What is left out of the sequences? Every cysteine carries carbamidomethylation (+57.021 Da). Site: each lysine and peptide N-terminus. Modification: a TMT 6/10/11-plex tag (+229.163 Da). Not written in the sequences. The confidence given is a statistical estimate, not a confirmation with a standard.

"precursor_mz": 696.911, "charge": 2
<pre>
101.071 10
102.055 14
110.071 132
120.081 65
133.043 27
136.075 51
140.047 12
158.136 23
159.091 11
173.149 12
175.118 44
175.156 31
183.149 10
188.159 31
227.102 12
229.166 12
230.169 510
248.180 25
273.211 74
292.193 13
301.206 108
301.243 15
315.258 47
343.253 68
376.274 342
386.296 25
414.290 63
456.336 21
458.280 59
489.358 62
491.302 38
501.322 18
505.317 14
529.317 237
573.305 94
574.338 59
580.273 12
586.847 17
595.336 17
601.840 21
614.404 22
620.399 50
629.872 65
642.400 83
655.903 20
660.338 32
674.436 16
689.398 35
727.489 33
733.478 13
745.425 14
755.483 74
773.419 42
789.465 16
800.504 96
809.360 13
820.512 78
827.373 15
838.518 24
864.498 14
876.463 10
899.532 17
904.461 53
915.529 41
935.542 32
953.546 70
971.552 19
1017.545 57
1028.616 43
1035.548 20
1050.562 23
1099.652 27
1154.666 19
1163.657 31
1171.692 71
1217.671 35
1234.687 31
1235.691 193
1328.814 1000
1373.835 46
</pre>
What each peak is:
376.274 → y1 +K
489.358 → y2 +L
620.399 → y3 +M
733.478 → y4 +L
820.512 → y5 +S
935.542 → y6 +D
1050.562 → y7 +D
343.253 → b1 +L
458.280 → b2 +D
573.305 → b3 +D
660.338 → b4 +S
773.419 → b5 +L
904.461 → b6 +M
1017.545 → b7 +L
315.258 → a1
745.425 → a5
876.463 → a6
230.169 → cleaved tag
Leading candidate: LDDSLMLK (prob. 99%)
Modified residues: only the fixed ones | Monoisotopic mass: 1391.8100 Da | From protein: CNNM transmembrane domain-containing protein (NEMVEDRAFT_v1g219848, A7SZ75) | Measured neutral mass: 1391.807 Da

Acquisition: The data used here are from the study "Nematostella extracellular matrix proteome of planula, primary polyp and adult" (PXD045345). The biological source of the sample is Nematostella vectensis. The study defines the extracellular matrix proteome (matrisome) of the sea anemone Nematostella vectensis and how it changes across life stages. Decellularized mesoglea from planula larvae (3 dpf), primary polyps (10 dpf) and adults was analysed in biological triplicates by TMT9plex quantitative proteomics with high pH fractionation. Conditions of this sample: material: decellularized mesoglea (extracellular matrix). Proteins were proteolysed with trypsin. Measurements were performed with Q Exactive as the instrument.